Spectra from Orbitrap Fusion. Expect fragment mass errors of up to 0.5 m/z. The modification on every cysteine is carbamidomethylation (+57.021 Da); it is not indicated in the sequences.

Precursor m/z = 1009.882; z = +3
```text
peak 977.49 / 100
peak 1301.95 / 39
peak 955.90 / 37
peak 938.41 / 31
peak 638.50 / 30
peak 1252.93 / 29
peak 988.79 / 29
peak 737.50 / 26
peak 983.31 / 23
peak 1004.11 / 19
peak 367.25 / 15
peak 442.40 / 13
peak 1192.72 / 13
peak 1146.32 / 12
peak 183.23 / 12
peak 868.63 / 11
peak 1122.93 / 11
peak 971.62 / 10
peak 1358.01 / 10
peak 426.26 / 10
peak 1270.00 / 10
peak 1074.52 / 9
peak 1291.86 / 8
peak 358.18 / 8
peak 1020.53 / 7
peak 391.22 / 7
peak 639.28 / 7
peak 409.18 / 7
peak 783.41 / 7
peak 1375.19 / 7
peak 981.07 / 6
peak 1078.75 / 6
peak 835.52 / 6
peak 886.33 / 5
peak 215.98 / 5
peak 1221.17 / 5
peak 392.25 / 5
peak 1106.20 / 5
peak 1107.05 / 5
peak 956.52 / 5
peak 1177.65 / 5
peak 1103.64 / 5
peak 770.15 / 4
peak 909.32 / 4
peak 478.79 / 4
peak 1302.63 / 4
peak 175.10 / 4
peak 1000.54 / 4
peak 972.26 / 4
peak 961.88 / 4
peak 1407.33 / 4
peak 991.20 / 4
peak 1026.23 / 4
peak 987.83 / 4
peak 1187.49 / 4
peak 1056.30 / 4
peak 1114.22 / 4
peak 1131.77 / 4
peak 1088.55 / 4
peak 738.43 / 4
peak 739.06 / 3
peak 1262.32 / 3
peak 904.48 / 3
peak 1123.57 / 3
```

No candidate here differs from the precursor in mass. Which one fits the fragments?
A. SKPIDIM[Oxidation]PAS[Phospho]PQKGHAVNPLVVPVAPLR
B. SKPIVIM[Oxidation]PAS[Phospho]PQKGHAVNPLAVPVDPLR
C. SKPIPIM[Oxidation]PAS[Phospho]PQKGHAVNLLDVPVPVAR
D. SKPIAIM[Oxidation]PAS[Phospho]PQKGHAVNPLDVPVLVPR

C
Series b and y, matched ions: 8 for A, 7 for B, 20 for C and 5 for D.

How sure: 0.98
Explained peaks: y1 175.10; b4 426.26; y4 442.40; y6 638.50; y7 737.50; y7 iso1 738.43; b7 783.41; y26³⁺ 938.41; y18²⁺ 955.90; precursor-H3PO4³⁺ 977.49; b19-H3PO4²⁺ 983.31; precursor-H2O³⁺ 1004.11; b10-H3PO4 1020.53; y20²⁺ or y21-H3PO4²⁺ 1074.52; y10 1078.75; b20²⁺ 1088.55; y21-H2O²⁺ 1114.22; y21²⁺ 1122.93; b21²⁺ 1146.32; y11 1192.72; y24-H3PO4²⁺ 1252.93; y12 1291.86; y24²⁺ 1301.95; y26-H3PO4²⁺ 1358.01